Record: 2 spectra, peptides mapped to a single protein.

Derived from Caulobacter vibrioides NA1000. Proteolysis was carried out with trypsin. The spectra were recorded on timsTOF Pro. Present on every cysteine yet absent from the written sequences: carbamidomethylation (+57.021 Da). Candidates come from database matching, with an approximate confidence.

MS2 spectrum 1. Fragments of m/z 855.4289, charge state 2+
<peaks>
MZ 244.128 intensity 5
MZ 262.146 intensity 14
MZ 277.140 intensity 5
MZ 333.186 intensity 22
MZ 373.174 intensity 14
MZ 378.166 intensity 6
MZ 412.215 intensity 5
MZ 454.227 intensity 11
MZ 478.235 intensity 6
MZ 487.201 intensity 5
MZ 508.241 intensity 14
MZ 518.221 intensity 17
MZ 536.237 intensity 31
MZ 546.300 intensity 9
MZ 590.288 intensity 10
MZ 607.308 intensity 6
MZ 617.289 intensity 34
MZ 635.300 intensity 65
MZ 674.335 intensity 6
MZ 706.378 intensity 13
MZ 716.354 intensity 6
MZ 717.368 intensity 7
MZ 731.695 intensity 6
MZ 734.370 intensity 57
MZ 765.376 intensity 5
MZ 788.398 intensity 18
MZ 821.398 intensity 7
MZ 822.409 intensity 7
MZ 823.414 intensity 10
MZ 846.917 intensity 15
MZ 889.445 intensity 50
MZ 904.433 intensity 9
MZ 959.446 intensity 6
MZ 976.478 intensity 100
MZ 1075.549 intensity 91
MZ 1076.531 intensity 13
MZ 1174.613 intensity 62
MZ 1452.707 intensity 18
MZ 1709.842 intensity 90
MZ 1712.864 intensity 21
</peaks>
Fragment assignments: y2+ (262.15) | y3+ (333.19) | b4+ (373.17) | int. DYV (378.17) | a5+ (508.24) | b5-H2O+ (518.22) | b5+ (536.24) | y5+ (546.30) | a6+ (607.31) | b6-H2O+ (617.29) | b6+ (635.30) | a7+ (706.38) | b7-H2O+ (716.35) | b7+ (734.37) | y7+ (788.40) | b8+ (821.40) | p-NH3++ (846.92) | y8+ (889.45) | b9-H2O+ (904.43) | y9-NH3+ (959.45) | y9+ (976.48) | y10+ (1075.55) | y11+ (1174.61) | y13+ (1452.71) | p+ (1709.84)
Leading candidate: GSIDYVVSTNQNVASR
Probability: 99%

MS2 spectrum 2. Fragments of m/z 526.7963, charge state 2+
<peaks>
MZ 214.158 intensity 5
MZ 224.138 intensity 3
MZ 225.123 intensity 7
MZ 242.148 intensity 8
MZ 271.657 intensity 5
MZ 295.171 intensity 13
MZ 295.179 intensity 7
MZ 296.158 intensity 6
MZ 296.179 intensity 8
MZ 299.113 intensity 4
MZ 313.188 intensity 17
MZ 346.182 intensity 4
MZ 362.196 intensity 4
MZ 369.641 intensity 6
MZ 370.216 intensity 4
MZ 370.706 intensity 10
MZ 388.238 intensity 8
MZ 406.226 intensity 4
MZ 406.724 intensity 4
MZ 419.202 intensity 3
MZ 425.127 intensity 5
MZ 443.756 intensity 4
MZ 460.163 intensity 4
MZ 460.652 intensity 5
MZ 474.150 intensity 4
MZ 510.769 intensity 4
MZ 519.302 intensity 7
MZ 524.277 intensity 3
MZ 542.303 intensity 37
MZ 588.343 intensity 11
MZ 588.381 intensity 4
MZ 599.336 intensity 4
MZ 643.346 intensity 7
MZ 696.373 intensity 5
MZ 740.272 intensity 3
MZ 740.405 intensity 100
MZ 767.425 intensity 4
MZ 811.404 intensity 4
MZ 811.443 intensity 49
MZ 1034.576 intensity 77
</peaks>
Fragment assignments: a2+ (214.16) | b2-H2O+ (224.14) | b2-NH3+ (225.12) | b2+ (242.15) | y5++ (271.66) | b3-H2O+ (295.18) | b3-NH3+ (296.16) | b3+ (313.19) | y3+ (346.18) | y7-NH3++ (362.20) | y7++ (370.71) | y8++ (406.23) | y5+ (542.30) | y6+ (643.35) | y7+ (740.41) | y8+ (811.44)
Leading candidate: QLAPTPVGNR
Probability: 99%

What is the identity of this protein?
TonB-dependent receptor (CCNA_02910, A0A0H3CBS1).

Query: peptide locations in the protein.
QLAPTPVGNR (343-352), GSIDYVVSTNQNVASR (790-805).

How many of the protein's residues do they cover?
3%, that is 26 of 979 residues.